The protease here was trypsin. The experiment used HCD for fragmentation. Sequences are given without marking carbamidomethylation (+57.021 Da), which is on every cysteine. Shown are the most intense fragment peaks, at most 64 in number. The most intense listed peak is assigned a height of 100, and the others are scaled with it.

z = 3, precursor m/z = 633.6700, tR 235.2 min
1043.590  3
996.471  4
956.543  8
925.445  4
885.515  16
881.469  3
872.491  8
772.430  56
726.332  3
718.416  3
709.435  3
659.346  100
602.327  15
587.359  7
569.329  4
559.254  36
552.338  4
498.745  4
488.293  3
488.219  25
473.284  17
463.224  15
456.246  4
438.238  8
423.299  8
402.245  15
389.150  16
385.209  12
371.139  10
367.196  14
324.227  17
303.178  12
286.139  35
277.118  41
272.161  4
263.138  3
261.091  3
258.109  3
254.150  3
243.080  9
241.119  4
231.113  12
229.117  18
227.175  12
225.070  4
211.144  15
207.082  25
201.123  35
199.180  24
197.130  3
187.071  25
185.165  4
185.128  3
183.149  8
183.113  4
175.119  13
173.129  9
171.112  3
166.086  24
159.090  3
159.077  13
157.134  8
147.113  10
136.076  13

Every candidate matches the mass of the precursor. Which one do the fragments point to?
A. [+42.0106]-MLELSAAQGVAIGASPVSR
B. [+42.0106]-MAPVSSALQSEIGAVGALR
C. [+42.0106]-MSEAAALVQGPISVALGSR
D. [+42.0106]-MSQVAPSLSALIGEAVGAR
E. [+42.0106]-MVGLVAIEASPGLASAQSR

D
b and y ions matched to peaks: 2 for A, 2 for B, 3 for C, 14 for D and 1 for E.

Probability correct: 0.99
Assigned peaks: 157.13 -> int. AL-CO, 159.08 -> int. SA, 171.11 -> int. VA, 173.13 -> int. SL-CO, 175.12 -> y1, 183.11 -> int. SL-H2O, 185.13 -> int. AL, 187.07 -> int. GE, 199.18 -> int. LI-CO, 201.12 -> int. SL, 227.18 -> int. LI, 243.08 -> b2-H2O, 254.15 -> int. LSA-H2O, 258.11 -> int. GEA, 261.09 -> b2, 272.16 -> int. LSA, 303.18 -> y3, 371.14 -> b3-H2O, 385.21 -> int. PSLS, 389.15 -> b3, 402.25 -> y4, 456.25 -> int. PSLSA, 473.28 -> y5, 488.22 -> b4, 559.25 -> b5, 569.33 -> int. PSLSAL, 602.33 -> y6, 659.35 -> y7, 772.43 -> y8, 885.52 -> y9, 925.45 -> b9-H2O, 956.54 -> y10, 996.47 -> b10-H2O, 1043.59 -> y11